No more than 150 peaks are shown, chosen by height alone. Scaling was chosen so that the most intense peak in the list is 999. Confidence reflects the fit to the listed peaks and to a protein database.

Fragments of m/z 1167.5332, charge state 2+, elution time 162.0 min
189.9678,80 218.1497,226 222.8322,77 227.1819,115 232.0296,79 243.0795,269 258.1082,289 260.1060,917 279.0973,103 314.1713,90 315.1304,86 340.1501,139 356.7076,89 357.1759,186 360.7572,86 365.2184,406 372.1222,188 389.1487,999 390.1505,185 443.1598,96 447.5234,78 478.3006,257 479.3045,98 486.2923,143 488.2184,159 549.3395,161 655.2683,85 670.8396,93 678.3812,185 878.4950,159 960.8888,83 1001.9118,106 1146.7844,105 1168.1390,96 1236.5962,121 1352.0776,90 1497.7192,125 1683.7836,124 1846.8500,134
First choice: MQEVYDANFENDSLEALFAK
Reliability: 99%
Modifications: none; Chemical formula: C103H152N24O36S; Theoretical neutral mass: 2333.0522 Da; Backbone bonds with an ion: 11 of 19; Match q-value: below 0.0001; Organism: Chlorobaculum tepidum
Labelled peaks:
y2	218.1497
b2-NH3	243.0795
internal QE	258.1082
b2	260.1060
internal YD	279.0973
internal LEA	314.1713
internal QEV	357.1759
y3	365.2184
b3-NH3	372.1222
b3	389.1487
b3 isotope	390.1505
y4	478.3006
y4 isotope	479.3045
b4	488.2184
y5	549.3395
y6	678.3812
y8	878.4950
y13	1497.7192
y15	1683.7836
y16	1846.8500

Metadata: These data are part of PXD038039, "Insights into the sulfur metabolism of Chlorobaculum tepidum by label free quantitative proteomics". Taxonomy: Chlorobaculum tepidum TLS. Sample details: material: whole cell lysate; time: 20 hours post incubation. Proteolytic enzyme: trypsin. Fragmentation: HCD.